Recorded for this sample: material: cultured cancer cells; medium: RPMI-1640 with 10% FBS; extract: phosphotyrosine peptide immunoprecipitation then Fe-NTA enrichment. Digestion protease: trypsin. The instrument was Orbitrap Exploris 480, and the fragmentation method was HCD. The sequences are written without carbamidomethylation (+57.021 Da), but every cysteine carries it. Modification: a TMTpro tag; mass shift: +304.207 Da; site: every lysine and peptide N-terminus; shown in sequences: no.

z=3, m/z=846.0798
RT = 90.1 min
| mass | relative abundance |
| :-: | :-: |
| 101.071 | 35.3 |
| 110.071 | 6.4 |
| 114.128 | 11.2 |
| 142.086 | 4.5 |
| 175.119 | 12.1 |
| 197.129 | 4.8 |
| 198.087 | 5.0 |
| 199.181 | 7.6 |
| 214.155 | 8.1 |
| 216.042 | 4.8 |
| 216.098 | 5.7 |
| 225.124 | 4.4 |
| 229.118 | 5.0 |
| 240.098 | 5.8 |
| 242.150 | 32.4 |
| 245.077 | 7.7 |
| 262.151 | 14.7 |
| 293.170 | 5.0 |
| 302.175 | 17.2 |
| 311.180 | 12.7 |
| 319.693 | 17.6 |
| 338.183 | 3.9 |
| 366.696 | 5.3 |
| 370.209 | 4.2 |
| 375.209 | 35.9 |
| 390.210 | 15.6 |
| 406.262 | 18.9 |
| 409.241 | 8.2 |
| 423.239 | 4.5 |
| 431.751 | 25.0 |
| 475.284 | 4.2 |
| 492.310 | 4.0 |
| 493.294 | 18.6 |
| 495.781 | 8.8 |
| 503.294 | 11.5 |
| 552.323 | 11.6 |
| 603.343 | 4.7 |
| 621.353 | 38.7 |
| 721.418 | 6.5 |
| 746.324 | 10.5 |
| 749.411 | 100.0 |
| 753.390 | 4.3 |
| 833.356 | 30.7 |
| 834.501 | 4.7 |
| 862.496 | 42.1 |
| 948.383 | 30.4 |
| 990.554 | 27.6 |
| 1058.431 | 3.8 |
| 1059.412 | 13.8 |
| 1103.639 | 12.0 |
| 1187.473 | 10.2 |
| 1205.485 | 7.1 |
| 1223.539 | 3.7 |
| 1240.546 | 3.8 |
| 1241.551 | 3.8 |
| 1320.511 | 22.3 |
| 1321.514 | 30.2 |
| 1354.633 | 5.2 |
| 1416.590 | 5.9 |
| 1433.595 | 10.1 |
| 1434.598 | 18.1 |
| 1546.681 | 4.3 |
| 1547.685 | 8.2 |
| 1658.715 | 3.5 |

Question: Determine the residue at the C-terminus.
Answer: Arginine, R.

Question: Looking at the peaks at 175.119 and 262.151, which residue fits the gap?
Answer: The observed gap, 87.032, agrees with the residue mass of serine (S), 87.032.

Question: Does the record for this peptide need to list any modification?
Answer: Yes, namely phosphorylation on Y14.

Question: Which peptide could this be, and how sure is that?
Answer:
  TSQQLQLIDEQDSY(ph)IQSR (99%)

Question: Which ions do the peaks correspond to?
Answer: y_1 (175.12) | y_2 (262.15) | y_3 (390.21) | y_4 (503.29) | y_5 (746.32) | y_6 (833.36) | y_7 (948.38) | y_9 (1205.49) | y_10 (1320.51) | y_11 (1433.60) | y_12 (1546.68) | b_1 (406.26) | b_2 (493.29) | b_3 (621.35) | b_4 (749.41) | b_5 (862.50) | b_6 (990.55) | b_7 (1103.64) | y_8-H2O (1058.43) | y_8-NH3 (1059.41) | y_9-H2O (1187.47) | b_2-H2O (475.28) | b_3-H2O (603.34) | a_4 (721.42) | a_5 (834.50) | internal-SQ-H2O (198.09) | internal-QL-CO (214.16) | internal-SQ (216.10) | internal-ID (229.12) | internal-QL (242.15) | internal-DE (245.08) | internal-QQL (370.21) | Q immonium (101.07) | Y(ph) immonium (216.04) | y_10 isotope (1321.51)

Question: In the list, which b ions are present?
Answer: b1, b2, b3, b4, b5, b6 and b7.

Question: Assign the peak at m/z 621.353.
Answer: The ion observed at m/z 621.353 is b_3. It represents the first 3 residues (TSQ), charge 1+.